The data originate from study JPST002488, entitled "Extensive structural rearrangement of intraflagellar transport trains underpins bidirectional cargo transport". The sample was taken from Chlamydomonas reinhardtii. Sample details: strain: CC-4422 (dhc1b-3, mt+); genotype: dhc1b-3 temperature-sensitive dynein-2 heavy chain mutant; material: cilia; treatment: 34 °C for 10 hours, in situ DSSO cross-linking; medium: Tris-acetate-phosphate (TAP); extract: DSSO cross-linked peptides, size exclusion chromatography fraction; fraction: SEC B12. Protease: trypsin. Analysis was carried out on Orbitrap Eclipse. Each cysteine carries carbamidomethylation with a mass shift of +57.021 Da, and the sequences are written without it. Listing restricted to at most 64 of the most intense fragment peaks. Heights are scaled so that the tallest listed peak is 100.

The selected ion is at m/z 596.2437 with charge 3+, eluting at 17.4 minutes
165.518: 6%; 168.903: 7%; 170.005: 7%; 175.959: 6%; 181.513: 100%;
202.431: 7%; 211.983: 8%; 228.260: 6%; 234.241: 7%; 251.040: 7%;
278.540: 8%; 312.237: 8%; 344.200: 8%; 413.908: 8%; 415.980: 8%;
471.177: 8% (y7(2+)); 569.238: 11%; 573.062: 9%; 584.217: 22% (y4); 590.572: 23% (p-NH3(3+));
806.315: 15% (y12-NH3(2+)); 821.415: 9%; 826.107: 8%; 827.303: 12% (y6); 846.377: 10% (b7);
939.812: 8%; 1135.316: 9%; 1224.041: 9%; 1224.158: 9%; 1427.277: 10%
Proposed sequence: ASLRECENNEDM[Oxidation]M[Oxidation]R 0.60
Precursor neutral mass: 1785.709 Da